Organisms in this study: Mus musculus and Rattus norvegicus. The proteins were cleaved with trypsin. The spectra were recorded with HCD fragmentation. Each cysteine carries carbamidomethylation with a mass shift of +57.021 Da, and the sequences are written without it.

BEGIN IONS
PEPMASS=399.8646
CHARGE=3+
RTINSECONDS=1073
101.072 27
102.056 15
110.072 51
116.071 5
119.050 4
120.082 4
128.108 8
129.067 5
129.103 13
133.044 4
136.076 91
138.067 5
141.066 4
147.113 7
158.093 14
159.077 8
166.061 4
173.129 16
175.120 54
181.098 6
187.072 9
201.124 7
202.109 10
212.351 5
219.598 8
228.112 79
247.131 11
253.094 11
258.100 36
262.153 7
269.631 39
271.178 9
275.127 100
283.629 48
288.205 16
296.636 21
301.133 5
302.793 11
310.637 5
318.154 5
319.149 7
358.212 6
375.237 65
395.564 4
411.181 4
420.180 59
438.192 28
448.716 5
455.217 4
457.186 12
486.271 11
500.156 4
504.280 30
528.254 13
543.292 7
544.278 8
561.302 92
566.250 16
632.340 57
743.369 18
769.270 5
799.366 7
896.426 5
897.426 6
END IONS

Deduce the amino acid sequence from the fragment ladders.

Converting the precursor at m/z 399.8646 (3+) to neutral mass gives 1196.572 Da.

y ladder from the C-terminus, baseline water + proton = 19.018:
y1 175.120: +156.102 = R
y2 288.205: +113.085 = L/I
y3 375.237: +87.032 = S
y4 504.280: +129.043 = E
y5 561.302: +57.022 = G
y6 632.340: +71.038 = A
Subtract the last y ion from the whole peptide (MH+): 565.24 = an unassigned stretch

The b-ion series, read from the N-terminus, with a start of 1.007 (one proton):
b2 275.127: +274.120 = tentatively H + H
b3 438.192: +163.065 = Y
b4 566.250: +128.058 = Q

Together the steps give [274.120]YQAGESLR, with each open stretch written as its mass. L is written for L/I.

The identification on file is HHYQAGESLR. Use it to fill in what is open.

HH weighs 274.118, for the gap of 274.120.
Calculated mass 1196.569 Da; observed 1196.572 Da.

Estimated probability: 99%
Peak identities: {"imm. Q": 101.072, "imm. E": 102.056, "imm. H": 110.072, "internal AG": 129.067, "imm. Y": 136.076, "b2++": 138.067, "y1-NH3": 158.093, "internal GE-CO": 159.077, "internal SL-CO": 173.129, "y1": 175.120, "internal GE": 187.072, "internal SL": 201.124, "b3++": 219.598, "a2": 247.131, "y2-NH3": 271.178, "b2": 275.127, "b4++": 283.629, "y2": 288.205, "internal HY": 301.133, "b5-NH3++": 310.637, "b5++": 319.149, "y3-NH3": 358.212, "y3": 375.237, "b3-H2O": 420.180, "b3": 438.192, "y4-H2O": 486.271, "y4": 504.280, "y5-H2O": 543.292, "y5-NH3": 544.278, "y5": 561.302, "b4": 566.250, "y6": 632.340, "y7-NH3": 743.369}